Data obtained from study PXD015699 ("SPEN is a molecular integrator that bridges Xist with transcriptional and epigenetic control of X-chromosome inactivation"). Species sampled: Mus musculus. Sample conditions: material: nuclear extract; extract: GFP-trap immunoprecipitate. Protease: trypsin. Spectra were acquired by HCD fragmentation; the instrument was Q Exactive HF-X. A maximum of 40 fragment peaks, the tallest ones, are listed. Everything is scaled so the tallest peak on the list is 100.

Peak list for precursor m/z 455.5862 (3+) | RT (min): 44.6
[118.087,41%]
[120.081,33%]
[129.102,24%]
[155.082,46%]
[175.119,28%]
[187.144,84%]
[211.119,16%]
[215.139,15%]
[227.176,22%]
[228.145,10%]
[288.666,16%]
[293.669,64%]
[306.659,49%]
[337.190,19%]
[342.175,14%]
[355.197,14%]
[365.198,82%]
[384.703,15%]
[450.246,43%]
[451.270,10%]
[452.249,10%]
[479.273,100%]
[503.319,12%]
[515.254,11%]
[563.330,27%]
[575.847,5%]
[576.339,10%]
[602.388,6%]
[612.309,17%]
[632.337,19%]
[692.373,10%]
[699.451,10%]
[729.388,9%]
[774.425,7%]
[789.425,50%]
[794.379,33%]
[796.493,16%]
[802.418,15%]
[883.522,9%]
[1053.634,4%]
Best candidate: ARPPGPPELGAFR (confidence 0.99)
PTMs: none; Monoisotopic mass: 1363.7361 Da; Precursor error: +0.5 ppm; Intensity explained: 37%; Bonds covered: 7 of 12; Measured neutral mass: 1363.737 Da
Explained peaks: 120.081 Imm-F | 175.119 y1+ | 211.119 b2-NH3+ | 228.145 b2+ | 288.666 b6++ | 337.190 b7++ | 450.246 y4+ | 479.273 b5+ | 563.330 y5+ | 692.373 y6+ | 774.425 a8+ | 789.425 y7+ | 802.418 b8+